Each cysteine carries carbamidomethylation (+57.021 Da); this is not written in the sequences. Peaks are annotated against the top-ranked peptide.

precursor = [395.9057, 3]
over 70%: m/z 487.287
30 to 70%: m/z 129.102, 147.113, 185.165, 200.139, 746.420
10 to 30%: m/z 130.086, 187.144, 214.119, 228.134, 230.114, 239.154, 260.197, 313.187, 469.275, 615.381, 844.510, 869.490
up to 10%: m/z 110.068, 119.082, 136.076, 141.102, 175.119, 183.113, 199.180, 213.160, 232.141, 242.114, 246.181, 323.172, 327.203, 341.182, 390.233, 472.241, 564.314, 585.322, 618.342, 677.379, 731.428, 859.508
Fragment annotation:
* 147.113 = y1 +K
* 246.181 = y2 +V
* 390.233 = y4 +GS
* 487.287 = y5 +P
* 615.381 = y6 +K
* 746.420 = y7 +M
* 859.508 = y8 +I
* 213.160 = b2 +LV
* 327.203 = b3 +N
* 129.102 = y1-H2O
* 130.086 = y1-NH3
* 469.275 = y5-H2O
* 185.165 = a2
* 200.139 = int(NI-CO)
* 214.119 = int(VN)
* 228.134 = int(NI)
* 242.114 = int(PGS)
* 341.182 = int(PGSV)
First choice: LVNIMKPGSVK
Estimated confidence: almost certain, 99%
PTMs: none; Formula: C53H96N14O14S; Theoretical neutral mass: 1184.6951 Da; Error: +0.1 ppm; From protein: Transgelin (g.10536, A0A1B6FMU2); Residues: 65-75; Measured neutral mass: 1184.695 Da

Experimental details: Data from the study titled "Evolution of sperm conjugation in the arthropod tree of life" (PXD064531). Conditions of this sample: organism: Cuerna striata; material: spermatostyles (pooled from several males); extract: SDS-PAGE gel slice, in-gel tryptic digest; fraction: gel slice 3. Protein digestion was performed with trypsin. Spectrometer: Orbitrap Fusion Lumos.